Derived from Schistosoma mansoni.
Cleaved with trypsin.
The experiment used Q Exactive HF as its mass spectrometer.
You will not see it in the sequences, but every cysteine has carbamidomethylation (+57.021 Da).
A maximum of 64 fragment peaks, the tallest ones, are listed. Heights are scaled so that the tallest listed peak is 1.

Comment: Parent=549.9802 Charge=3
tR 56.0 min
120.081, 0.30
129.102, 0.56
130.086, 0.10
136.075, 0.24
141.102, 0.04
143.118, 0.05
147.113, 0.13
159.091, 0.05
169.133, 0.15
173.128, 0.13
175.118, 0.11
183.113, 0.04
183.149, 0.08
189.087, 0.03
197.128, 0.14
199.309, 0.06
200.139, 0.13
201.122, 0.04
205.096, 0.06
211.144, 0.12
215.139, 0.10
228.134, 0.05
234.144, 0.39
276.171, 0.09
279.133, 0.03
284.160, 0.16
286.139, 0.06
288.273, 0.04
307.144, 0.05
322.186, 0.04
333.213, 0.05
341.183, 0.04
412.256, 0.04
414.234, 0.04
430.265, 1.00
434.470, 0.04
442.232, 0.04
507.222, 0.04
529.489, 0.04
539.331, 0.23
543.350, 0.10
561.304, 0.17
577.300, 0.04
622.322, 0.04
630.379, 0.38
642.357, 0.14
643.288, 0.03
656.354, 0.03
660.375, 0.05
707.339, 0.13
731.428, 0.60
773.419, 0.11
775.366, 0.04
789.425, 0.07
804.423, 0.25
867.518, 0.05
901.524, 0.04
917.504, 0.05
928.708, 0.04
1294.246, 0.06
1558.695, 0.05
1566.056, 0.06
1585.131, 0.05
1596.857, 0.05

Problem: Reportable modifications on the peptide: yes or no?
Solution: No, there is none to report.

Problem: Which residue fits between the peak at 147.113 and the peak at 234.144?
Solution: With a residue mass of 87.032, serine (S) matches the gap of 87.031.

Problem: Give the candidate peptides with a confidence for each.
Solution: FKADVVSGLTSLPVSK, 99%

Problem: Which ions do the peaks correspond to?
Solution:
120.081 → F immonium
129.102 → y1-H2O+
130.086 → y1-NH3+
147.113 → y1+
169.133 → internal PV-CO
173.128 → internal SL-CO
183.113 → internal SL-H2O
183.149 → internal LP-CO
189.087 → internal TS
197.128 → internal PV
200.139 → internal KA
201.122 → internal SL
211.144 → internal LP
215.139 → internal LT
234.144 → y2+
276.171 → b2+
284.160 → internal PVS
286.139 → internal ADV
333.213 → y3+
412.256 → y4-H2O+
414.234 → internal KADV
430.265 → y4+
543.350 → y5+
561.304 → b5+
630.379 → y6+
642.357 → b6-H2O+
660.375 → b6+
731.428 → y7+
804.423 → b8+
901.524 → y9+
917.504 → b9+

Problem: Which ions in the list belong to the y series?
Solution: y1, y2, y3, y4, y5, y6, y7 and y9.